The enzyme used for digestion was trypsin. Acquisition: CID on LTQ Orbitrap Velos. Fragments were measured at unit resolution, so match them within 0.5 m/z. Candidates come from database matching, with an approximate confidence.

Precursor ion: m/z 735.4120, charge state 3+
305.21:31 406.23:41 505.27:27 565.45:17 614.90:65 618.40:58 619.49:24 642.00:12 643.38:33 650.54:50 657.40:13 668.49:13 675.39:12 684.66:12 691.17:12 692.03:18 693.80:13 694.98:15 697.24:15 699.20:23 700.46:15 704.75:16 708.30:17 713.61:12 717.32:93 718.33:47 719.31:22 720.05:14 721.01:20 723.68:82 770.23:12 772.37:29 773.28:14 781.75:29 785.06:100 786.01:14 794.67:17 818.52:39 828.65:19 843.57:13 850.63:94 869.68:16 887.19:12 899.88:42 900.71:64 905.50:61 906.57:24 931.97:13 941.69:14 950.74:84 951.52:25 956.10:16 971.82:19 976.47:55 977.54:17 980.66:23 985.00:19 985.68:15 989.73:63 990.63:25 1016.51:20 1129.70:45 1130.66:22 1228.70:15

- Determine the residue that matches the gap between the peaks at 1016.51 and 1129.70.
  The two peaks differ by 113.19; this matches leucine or isoleucine (L/I), residue mass 113.08.

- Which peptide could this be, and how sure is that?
  1. LIDMGIEPFLVASSLIVTSAK - very strong

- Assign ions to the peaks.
  y3 at 305.21, y4 at 406.23, y5 at 505.27, b10^2 at 565.45, b11^2 at 614.90, y6 at 618.40, y6 13C at 619.49, b6 at 643.38, b12^2 at 650.54, y13^2 at 668.49, b13^2 at 693.80, y14^2 at 717.32, b7 at 772.37, b7 13C at 773.28, y15^2 at 781.75, b15-H2O^2 at 785.06, y8 at 818.52, b16^2 at 850.63, b17^2 at 899.88, y9 at 905.50, y9 13C at 906.57, y18^2 at 931.97, b18-H2O^2 at 941.69, b18^2 at 950.74, y10 at 976.47, y10 13C at 977.54, y19-H2O^2 at 980.66, b19-H2O^2 at 985.00, y19^2 at 989.73, b9 at 1016.51, b10 at 1129.70, b10 13C at 1130.66, b11 at 1228.70

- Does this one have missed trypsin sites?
  It has none.

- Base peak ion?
  The peak at m/z 785.06 comes from b15-H2O^2, that is, the first 15 residues (LIDMGIEPFLVASSL), charge 2+ after loss of water.

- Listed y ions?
  y3, y4, y5, y6, y8, y9, y10, y13, y14, y15, y18 and y19.

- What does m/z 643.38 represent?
  Peak at m/z 643.38, assigned b6: the first 6 residues (LIDMGI), charge 1+.